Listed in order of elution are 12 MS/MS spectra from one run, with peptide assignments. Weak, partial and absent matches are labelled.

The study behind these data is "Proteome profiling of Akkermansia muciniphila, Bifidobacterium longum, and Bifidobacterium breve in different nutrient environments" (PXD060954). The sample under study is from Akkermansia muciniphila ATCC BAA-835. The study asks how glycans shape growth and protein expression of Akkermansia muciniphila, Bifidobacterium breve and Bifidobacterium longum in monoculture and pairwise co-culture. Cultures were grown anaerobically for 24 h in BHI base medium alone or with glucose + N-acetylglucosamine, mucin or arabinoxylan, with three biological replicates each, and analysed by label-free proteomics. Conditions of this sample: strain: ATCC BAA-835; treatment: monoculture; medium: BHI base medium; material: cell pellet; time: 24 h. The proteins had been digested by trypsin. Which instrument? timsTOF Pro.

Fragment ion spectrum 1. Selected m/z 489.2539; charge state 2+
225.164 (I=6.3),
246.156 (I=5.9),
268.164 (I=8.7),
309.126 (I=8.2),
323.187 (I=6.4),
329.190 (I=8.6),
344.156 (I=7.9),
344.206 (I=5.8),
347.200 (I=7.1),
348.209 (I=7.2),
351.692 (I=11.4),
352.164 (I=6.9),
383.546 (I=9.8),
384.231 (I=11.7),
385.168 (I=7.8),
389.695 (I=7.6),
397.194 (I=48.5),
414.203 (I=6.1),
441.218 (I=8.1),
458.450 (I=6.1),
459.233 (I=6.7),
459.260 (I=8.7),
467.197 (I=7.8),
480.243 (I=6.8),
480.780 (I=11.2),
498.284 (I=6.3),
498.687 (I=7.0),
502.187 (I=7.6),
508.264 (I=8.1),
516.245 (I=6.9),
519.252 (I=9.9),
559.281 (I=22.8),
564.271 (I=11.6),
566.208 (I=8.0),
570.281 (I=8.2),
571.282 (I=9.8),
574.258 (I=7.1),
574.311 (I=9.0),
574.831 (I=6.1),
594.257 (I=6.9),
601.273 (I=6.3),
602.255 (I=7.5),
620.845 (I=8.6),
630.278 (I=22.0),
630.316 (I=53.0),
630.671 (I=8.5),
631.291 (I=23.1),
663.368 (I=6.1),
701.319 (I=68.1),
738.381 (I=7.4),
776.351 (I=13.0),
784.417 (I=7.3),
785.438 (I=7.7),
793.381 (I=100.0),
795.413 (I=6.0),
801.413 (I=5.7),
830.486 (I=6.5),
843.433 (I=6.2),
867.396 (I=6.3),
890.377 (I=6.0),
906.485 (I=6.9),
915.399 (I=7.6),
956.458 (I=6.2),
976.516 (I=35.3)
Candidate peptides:
* AIYAT(-18.01)ETAR (40%)
* AIYATET(-18.01)AR (35%)
* AIYATE(-18.01)TAR (15%)
Same sequence; the site is what is uncertain.
Protein match: Tetratricopeptide TPR_2 repeat protein (Amuc_0025, B2UL83)
Residues: 605-613
Fragment ions (top candidate):
246.156 y2
329.190 y3-H2O
347.200 y3
385.168 AT(-18.01)ET internal
397.194 y7++
480.243 precursor-H2O++
559.281 y5
630.316 y6
776.351 y7-NH3
793.381 y7

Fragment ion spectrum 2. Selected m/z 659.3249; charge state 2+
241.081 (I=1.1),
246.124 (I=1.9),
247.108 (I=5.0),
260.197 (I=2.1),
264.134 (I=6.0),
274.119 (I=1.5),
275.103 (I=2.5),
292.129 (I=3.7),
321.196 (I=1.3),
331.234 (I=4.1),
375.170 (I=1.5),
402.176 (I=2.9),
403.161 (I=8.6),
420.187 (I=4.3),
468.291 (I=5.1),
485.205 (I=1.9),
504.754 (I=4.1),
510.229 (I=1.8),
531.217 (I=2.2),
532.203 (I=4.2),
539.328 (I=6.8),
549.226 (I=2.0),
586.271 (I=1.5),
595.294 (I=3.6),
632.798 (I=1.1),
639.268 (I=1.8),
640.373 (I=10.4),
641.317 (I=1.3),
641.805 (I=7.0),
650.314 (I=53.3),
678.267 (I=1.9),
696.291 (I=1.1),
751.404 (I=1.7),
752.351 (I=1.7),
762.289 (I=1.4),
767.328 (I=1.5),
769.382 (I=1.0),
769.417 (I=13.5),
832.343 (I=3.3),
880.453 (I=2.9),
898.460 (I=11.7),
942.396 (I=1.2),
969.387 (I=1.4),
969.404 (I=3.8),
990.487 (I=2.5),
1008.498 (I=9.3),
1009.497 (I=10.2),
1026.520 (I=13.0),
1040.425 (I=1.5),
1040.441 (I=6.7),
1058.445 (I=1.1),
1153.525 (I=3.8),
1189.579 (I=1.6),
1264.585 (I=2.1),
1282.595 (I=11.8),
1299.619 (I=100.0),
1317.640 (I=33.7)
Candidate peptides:
* QYQEETAHALK (99%)
Cleavages seen: 10 of 10
Protein match: Ferritin (Amuc_1703, B2UM77)
Residues: 41-51
Fragment ions:
260.197 y2
264.134 a2
274.119 b2-H2O
275.103 b2-NH3
292.129 b2
331.234 y3
402.176 b3-H2O
403.161 b3-NH3
420.187 b3
468.291 y4
485.205 b8-H2O++
504.754 y9-H2O++
531.217 b4-H2O
532.203 b4-NH3
539.328 y5
549.226 b4
586.271 b10++
595.294 y10++
640.373 y6
650.314 precursor-H2O++
678.267 b5
751.404 y7-H2O
762.289 b6-NH3
769.417 y7
832.343 b7-H2O
880.453 y8-H2O
898.460 y8
969.404 b8-H2O
1008.498 y9-H2O
1009.497 y9-NH3
1026.520 y9
1040.441 b9-H2O
1058.445 b9
1153.525 b10-H2O
1189.579 y10
1317.640 precursor

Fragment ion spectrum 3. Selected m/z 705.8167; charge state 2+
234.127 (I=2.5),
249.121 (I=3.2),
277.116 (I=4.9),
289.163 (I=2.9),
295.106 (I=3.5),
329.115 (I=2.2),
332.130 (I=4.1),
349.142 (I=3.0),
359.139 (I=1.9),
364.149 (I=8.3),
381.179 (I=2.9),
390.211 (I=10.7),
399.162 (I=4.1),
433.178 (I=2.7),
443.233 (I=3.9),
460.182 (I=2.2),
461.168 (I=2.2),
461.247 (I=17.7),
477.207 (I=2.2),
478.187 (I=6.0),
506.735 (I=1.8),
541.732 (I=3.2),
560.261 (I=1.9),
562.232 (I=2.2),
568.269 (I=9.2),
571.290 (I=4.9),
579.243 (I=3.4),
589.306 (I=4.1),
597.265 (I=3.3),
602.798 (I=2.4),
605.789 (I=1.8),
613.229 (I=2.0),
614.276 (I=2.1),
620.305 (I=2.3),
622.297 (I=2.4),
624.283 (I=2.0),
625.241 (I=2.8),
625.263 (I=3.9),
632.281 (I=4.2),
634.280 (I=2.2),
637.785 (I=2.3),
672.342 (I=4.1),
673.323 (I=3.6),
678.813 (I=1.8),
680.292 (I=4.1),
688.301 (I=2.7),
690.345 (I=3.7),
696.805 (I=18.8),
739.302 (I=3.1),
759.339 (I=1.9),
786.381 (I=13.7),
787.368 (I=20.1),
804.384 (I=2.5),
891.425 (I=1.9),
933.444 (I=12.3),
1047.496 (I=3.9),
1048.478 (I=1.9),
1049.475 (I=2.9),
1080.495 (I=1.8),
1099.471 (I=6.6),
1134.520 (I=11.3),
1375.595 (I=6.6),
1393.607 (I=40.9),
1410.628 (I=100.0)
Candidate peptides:
* FESNFNT(-18.01)QATNR (90%)
Cleavages seen: 10 of 11
Protein match: Lysozyme C (LYZ, P00698)
Residues: 52-63
Fragment ions:
249.121 a2
277.116 b2
289.163 y2
364.149 b3
390.211 y3
443.233 y4-H2O
460.182 b4-H2O
461.168 b4-NH3
461.247 y4
478.187 b4
571.290 y5-H2O
589.306 y5
597.265 a5
625.263 b5
632.281 y11++
672.342 y6
696.805 precursor-H2O++
739.302 b6
786.381 y7
933.444 y8
1047.496 y9
1134.520 y10
1410.628 precursor

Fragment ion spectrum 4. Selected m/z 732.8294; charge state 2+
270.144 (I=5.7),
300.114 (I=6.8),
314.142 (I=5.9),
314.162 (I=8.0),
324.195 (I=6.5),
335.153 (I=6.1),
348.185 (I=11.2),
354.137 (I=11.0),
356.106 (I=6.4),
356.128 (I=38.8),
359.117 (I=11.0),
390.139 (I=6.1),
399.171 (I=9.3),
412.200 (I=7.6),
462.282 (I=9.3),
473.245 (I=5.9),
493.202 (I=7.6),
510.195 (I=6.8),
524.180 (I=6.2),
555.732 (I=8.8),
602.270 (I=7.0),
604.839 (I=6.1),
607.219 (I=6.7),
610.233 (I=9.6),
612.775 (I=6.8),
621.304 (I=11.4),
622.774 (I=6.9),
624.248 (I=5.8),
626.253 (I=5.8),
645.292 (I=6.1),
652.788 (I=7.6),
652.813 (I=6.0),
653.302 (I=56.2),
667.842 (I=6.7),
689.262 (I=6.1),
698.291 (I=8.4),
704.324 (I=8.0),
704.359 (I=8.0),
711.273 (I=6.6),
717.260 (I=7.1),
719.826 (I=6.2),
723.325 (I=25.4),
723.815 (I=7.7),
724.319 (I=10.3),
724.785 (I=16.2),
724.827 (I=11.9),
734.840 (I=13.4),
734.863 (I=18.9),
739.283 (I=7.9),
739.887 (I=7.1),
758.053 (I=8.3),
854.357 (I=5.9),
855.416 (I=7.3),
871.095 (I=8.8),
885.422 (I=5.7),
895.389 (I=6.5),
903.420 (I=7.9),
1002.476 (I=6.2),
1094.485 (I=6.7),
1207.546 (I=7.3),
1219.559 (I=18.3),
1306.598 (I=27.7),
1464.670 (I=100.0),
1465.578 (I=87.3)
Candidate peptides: no reliable match

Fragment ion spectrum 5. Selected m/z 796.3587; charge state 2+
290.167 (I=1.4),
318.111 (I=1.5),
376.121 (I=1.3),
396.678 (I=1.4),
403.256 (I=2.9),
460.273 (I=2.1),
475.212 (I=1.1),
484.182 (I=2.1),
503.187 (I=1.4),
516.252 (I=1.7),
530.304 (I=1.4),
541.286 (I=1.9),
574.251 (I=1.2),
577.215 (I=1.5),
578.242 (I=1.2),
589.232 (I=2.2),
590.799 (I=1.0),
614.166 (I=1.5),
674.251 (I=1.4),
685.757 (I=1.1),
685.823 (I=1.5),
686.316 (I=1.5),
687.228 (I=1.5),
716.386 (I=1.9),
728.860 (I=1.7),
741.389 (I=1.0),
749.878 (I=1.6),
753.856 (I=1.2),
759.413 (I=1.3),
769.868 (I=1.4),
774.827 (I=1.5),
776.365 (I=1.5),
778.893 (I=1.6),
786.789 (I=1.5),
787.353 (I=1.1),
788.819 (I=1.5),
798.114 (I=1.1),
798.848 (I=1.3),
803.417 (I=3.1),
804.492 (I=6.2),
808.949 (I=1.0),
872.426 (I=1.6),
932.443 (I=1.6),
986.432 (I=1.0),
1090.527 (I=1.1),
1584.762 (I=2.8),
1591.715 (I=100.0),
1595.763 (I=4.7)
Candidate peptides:
* SPMGESAESWAAVNR (90%)
Cleavages seen: 5 of 14
Protein match: Pyruvate flavodoxin/ferredoxin oxidoreductase domain protein (Amuc_0799, B2UQ98)
Residues: 38-52
Fragment ions:
484.182 b5-H2O
530.304 y5
589.232 b6
716.386 y6
787.353 precursor-H2O++
803.417 y7
1090.527 y10
1591.715 precursor

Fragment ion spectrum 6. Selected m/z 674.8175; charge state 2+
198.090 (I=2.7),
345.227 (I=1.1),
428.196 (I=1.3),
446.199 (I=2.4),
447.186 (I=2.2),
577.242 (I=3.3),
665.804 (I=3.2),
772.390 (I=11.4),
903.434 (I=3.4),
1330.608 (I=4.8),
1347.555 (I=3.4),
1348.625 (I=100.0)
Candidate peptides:
* QSFT(-18.01)MPSNELGR (20%)
* QS(-18.01)FTMPSNELGR (20%)
* other (60%)
Same sequence; the site is what is uncertain.
Fragment ions (top candidate):
198.090 b2-H2O
345.227 y3
428.196 b4-H2O
446.199 b4
577.242 b5
665.804 precursor-H2O++
772.390 y7
903.434 y8
1348.625 precursor

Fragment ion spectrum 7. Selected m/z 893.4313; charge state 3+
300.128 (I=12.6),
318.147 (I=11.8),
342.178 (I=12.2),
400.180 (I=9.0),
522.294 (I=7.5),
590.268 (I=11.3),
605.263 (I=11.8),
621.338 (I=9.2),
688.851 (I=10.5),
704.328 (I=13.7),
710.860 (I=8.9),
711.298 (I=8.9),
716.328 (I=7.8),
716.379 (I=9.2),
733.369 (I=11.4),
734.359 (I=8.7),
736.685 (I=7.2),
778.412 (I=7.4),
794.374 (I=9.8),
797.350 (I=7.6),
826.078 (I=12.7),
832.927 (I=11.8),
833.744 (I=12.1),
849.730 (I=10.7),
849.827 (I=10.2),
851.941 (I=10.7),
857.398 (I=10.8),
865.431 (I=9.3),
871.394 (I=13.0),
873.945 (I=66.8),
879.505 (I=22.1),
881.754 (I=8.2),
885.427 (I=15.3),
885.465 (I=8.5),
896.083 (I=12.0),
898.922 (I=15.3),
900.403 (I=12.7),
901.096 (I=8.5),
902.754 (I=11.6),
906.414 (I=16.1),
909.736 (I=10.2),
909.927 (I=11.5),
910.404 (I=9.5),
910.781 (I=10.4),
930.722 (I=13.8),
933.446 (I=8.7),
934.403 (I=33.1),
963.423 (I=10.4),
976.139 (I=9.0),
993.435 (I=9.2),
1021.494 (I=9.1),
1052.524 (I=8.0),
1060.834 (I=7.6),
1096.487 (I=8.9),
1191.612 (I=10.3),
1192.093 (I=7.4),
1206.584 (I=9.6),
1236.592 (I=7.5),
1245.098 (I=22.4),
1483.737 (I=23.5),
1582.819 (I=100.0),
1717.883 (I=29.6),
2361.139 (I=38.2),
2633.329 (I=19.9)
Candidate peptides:
* VNERPIGIYPTENVYPSGAM(+15.99)GVQGN (45%)
* VNERPIGIYPTENVYP(+15.99)SGAMGVQGN (10%)
* other (45%)
Same sequence; the site is what is uncertain.
Fragment ions (top candidate):
300.128 y3-H2O
342.178 GVQG internal
400.180 y4-NH3
733.369 b13-H2O++
879.505 b8
1096.487 y11
1236.592 b23-NH3++
1245.098 b23++
1483.737 b13
1582.819 b14
2361.139 b22

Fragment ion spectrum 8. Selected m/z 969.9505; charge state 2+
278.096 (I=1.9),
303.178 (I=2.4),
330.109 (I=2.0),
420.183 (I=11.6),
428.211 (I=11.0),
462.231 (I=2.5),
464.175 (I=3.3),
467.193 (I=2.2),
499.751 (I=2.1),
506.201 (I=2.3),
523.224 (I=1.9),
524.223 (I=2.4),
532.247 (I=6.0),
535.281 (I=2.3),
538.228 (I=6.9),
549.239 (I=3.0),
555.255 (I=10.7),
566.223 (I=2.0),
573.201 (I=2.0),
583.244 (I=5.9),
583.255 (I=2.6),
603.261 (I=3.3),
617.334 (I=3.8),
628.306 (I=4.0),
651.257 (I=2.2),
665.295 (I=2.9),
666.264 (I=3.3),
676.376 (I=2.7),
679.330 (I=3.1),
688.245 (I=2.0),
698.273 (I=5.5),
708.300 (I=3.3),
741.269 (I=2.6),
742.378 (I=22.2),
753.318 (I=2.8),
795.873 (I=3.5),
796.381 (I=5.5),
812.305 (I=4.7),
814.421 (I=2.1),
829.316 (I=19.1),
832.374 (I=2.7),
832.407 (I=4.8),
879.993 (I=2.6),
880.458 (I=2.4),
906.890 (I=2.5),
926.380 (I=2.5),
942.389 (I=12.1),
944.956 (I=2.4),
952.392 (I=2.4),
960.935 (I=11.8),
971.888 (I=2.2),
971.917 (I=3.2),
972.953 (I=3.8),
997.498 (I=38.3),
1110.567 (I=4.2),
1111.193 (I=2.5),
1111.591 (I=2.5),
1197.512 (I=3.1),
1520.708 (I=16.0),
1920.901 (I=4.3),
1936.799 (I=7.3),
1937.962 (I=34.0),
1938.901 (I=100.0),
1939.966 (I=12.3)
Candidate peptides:
* YNAAYN(+0.98)MLPSAPINDQR (98%)
Cleavages seen: 9 of 16
Protein match: Type II and III secretion system protein (Amuc_1098, B2UR39)
Residues: 94-110
Fragment ions:
303.178 y2
420.183 b4
532.247 y4
555.255 a5
566.223 b5-NH3
583.255 b5
628.306 y5-NH3
698.273 b6
742.378 y6
795.873 y14++
796.381 y7-NH3
812.305 b7-NH3
829.316 b7
942.389 b8
960.935 precursor-H2O++
997.498 y9
1110.567 y10
1197.512 b11

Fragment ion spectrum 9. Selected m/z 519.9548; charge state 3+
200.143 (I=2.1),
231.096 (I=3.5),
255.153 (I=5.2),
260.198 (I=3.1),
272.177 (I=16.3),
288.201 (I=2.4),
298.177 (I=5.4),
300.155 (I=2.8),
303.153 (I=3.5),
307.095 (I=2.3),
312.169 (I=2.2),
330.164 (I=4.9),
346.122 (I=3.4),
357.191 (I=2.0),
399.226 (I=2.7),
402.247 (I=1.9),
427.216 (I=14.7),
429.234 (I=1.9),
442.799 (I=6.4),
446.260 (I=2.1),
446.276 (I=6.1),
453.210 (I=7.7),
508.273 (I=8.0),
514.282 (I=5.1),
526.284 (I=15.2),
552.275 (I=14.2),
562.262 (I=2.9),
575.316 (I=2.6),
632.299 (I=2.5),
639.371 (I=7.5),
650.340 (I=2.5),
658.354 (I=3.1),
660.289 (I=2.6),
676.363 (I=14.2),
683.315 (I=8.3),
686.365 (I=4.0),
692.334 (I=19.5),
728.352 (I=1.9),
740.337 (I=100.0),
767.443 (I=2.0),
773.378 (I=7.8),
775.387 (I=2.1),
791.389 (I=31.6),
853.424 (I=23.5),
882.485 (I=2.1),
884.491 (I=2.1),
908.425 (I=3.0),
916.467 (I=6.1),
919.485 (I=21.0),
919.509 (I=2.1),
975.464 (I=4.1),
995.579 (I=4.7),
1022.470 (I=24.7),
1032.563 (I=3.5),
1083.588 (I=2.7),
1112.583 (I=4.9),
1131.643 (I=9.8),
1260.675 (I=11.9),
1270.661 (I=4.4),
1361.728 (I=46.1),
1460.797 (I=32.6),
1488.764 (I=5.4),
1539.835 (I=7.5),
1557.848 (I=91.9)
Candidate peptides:
* PVTEVIKDTEWLK (99%)
Cleavages seen: 11 of 12
Protein match: Malate dehydrogenase (mdh, B2UKY5)
Residues: 204-216
Fragment ions:
260.198 y2
298.177 b3
330.164 VTE internal
346.122 DTE internal
427.216 b4
429.234 VTEV internal
446.276 y3
508.273 b5-H2O
514.282 precursor-NH3+++
526.284 b5
575.316 y4
639.371 b6
658.354 y5-H2O
676.363 y5
773.378 y6-H2O
791.389 y6
882.485 b8
919.485 y7
1032.563 y8
1112.583 b10
1131.643 y9
1260.675 y10
1361.728 y11
1460.797 y12
1557.848 precursor

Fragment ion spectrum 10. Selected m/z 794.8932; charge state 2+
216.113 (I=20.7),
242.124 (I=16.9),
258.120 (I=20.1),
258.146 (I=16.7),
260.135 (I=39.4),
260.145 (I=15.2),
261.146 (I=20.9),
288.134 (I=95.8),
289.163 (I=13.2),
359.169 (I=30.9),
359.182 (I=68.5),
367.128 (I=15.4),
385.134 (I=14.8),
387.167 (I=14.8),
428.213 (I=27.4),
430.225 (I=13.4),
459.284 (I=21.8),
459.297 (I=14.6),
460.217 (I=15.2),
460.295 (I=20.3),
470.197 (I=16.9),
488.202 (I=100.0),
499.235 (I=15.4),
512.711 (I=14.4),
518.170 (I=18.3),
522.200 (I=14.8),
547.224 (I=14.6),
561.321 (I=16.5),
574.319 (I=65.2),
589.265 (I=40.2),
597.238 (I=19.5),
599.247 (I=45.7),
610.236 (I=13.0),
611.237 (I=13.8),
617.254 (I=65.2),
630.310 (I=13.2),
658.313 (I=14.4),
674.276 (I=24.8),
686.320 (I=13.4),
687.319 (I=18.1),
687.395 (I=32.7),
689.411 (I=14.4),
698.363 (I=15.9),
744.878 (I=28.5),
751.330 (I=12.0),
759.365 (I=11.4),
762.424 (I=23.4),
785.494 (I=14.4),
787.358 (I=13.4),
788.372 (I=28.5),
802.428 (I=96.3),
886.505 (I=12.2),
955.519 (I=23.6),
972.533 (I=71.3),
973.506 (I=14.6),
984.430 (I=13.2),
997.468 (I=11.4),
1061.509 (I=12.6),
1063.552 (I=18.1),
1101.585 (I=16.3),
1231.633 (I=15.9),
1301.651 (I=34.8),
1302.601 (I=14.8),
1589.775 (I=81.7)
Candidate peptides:
* TWAEEGLDLN(+0.98)AIQK (95%)
Cleavages seen: 9 of 13
Protein match: Uncharacterized protein (Amuc_1127, B2UR68)
Residues: 17-30
Fragment ions:
258.146 y2-NH3
260.135 a2
288.134 b2
359.169 b3
387.167 WAE internal
428.213 N(+0.98)AIQ internal
459.297 y4
470.197 b4-H2O
574.319 y5
599.247 b5-H2O
617.254 b5
674.276 b6
687.395 y6
759.365 a7
787.358 b7
802.428 y7
955.519 y9-NH3
972.533 y9
997.468 b9-H2O
1101.585 y10
1301.651 y12

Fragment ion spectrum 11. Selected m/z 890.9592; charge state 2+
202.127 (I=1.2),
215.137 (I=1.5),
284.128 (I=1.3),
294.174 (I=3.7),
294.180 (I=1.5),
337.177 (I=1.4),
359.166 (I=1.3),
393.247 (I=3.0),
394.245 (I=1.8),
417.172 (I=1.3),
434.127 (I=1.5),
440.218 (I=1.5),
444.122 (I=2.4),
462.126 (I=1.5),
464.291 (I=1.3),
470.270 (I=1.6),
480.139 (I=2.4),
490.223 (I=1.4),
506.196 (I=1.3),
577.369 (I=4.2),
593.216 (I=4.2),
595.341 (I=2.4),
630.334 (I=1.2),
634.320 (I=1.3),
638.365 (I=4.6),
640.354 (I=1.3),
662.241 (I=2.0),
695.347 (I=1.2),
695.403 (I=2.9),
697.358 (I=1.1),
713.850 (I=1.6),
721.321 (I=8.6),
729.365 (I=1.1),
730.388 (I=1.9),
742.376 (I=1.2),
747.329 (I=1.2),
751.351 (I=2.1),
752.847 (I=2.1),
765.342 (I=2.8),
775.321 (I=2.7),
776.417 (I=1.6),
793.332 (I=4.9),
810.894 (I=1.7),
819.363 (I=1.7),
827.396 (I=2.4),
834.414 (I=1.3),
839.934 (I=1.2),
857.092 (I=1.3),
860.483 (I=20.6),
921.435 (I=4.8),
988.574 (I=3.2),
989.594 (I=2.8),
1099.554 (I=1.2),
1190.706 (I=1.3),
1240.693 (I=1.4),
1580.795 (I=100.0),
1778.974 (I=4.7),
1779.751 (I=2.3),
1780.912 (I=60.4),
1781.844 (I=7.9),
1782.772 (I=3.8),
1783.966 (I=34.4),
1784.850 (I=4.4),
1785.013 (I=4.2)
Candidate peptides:
* SLPGC(+47.98)SSLKPGELAVFK (90%)
Cleavages seen: 10 of 16
Protein match: L-fucose transporter (Amuc_1833, B2UN40)
Residues: 530-546
Fragment ions:
294.180 y2
393.247 y3
464.291 y4
480.139 PGC(+47.98)SS internal
506.196 b5
577.369 y5
593.216 b6
638.365 y12++
662.241 b7-H2O
742.376 y14++
765.342 a8
775.321 b8-H2O
793.332 b8
860.483 y8
921.435 b9
988.574 y9
1580.795 y15
1780.912 precursor

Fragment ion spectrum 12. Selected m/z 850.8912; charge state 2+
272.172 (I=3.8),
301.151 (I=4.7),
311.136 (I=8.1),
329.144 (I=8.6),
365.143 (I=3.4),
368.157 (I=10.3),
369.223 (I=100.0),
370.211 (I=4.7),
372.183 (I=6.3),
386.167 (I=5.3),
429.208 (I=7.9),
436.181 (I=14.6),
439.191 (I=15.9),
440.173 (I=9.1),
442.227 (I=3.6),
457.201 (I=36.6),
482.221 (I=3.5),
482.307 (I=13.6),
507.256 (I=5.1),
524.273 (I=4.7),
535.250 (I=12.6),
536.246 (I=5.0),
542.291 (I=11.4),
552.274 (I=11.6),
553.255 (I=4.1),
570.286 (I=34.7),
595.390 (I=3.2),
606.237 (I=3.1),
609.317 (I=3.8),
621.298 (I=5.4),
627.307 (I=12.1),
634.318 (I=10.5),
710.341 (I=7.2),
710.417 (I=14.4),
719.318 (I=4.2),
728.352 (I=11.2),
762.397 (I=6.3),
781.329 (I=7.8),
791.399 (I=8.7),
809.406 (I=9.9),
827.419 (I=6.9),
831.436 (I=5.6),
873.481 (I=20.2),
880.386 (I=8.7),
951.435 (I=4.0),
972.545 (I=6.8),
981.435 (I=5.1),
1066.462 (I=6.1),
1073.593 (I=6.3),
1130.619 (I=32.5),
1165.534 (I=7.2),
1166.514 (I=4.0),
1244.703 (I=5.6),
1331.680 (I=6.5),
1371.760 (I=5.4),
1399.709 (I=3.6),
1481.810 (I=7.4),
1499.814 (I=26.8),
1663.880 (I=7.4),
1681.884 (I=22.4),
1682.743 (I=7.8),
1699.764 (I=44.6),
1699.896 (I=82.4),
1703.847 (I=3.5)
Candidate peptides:
* YSNAVVDAVC(+57.02)SMVER selected as M+1 (90%)
Cleavages seen: 8 of 14
Protein match: Polynucleotide adenylyltransferase/metal dependent phosphohydrolase (Amuc_1636, B2UM12)
Residues: 322-336
Fragment ions:
365.143 b3
436.181 b4
507.256 a5
535.250 b5
621.298 y5
634.318 b6
781.329 y6
951.435 y8
1066.462 y9
1165.534 y10
1166.514 b11
1699.764 precursor